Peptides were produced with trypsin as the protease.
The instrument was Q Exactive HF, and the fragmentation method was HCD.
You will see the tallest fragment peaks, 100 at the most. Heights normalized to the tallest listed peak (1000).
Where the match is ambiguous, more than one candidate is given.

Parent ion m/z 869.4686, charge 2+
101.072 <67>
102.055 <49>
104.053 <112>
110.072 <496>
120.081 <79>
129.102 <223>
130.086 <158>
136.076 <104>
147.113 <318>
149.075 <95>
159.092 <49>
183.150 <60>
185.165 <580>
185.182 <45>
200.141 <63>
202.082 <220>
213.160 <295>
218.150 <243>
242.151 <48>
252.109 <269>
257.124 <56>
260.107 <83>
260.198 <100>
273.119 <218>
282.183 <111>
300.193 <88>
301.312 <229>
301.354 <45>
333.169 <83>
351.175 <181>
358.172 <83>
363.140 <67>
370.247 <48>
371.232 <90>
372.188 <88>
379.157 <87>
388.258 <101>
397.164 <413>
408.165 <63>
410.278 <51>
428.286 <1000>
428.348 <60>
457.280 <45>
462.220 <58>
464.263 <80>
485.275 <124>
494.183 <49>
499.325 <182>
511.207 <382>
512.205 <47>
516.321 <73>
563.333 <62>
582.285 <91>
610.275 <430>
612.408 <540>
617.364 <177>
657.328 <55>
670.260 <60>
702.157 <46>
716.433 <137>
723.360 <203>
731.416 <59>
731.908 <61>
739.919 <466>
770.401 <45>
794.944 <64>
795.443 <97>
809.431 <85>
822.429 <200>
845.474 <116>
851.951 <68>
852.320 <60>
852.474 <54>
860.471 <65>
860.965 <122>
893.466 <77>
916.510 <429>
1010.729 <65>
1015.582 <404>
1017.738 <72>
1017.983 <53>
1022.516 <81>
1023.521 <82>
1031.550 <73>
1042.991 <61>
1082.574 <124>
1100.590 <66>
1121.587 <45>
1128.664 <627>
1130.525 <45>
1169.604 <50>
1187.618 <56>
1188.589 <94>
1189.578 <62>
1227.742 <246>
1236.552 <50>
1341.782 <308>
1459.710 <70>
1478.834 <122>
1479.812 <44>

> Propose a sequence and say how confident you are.
MQHNVLVAEVTQQLK
Assignment confidence: almost certain

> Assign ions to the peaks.
101.07 (Q immonium), 102.06 (E immonium), 104.05 (M immonium), 110.07 (H immonium), 129.10 (y1-H2O), 130.09 (y1-NH3), 147.11 (y1), 185.17 (int. VL-CO), 213.16 (int. VL), 242.15 (int. QL), 252.11 (int. HN), 257.12 (int. QQ), 260.11 (b2), 260.20 (y2), 351.18 (int. HNV), 358.17 (int. TQQ), 370.25 (y3-H2O), 371.23 (y3-NH3), 379.16 (b3-H2O), 388.26 (y3), 397.16 (b3), 464.26 (int. HNVL), 494.18 (b4-NH3), 511.21 (b4), 516.32 (y4), 582.29 (a5), 610.28 (b5), 617.36 (y5), 716.43 (y6), 723.36 (b6), 731.42 (y13-NH3^2), 739.92 (y13^2), 794.94 (y14-H2O^2), 795.44 (y14-NH3^2), 822.43 (b7), 845.47 (y7), 860.47 (precursor-H2O^2), 860.97 (precursor-NH3^2), 893.47 (b8), 916.51 (y8), 1015.58 (y9), 1022.52 (b9), 1023.52 (b9 isotope), 1121.59 (b10), 1128.66 (y10), 1227.74 (y11), 1341.78 (y12), 1478.83 (y13)